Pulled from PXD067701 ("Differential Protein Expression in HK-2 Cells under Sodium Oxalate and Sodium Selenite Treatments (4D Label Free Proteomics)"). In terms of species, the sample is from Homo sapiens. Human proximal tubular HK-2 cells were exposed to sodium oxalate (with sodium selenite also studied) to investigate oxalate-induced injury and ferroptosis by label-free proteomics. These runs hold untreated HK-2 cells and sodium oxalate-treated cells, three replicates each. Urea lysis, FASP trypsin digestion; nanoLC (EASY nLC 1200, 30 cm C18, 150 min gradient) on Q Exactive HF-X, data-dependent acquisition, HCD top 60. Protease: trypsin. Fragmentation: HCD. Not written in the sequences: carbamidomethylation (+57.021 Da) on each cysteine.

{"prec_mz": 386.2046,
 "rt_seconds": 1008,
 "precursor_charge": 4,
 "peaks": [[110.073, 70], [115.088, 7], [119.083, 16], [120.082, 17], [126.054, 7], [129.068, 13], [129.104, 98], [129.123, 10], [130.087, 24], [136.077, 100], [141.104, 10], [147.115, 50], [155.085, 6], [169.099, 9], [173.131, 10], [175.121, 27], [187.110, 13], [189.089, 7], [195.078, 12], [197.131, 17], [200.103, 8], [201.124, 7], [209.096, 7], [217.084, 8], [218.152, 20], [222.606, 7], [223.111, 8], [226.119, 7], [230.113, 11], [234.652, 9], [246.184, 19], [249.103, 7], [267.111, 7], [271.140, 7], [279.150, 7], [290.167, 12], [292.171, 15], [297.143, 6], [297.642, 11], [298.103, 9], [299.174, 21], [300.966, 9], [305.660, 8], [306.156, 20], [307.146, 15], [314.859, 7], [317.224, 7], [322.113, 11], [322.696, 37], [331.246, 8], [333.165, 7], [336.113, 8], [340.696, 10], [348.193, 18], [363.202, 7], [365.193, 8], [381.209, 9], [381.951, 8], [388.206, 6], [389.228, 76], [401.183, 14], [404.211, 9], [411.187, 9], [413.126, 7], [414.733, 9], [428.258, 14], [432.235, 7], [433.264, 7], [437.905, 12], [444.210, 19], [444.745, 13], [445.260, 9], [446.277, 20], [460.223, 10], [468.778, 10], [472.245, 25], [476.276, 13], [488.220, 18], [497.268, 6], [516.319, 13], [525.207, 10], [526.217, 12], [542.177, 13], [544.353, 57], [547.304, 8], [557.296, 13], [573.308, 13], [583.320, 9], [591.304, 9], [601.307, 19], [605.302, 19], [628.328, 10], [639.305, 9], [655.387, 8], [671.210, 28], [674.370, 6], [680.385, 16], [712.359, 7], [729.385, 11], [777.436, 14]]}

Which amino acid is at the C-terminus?
Lysine (K)

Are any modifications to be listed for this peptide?
Negative.

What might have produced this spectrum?
1. QINKDDVTALHCK | 99%

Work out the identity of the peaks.
147.115 -> y1; 307.146 -> y2; 444.210 -> y3; 222.606 -> y3(2+); 557.296 -> y4; 279.150 -> y4(2+); 628.328 -> y5; 729.385 -> y6; 365.193 -> y6(2+); 414.733 -> y7(2+); 472.245 -> y8(2+); 129.104 -> y1-18; 130.087 -> y1-17; 306.156 -> y5-17(2+); 712.359 -> y6-17; 381.951 -> p-17(4+); 110.073 -> H immonium

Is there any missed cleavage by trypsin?
The enzyme failed to cut after K4, giving a count of 1.

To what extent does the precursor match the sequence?
Error in ppm: +14.6 (calculated m/z 386.1990).

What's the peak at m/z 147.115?
At m/z 147.115 the ion is y1, which denotes the last residue (K), charge 1+.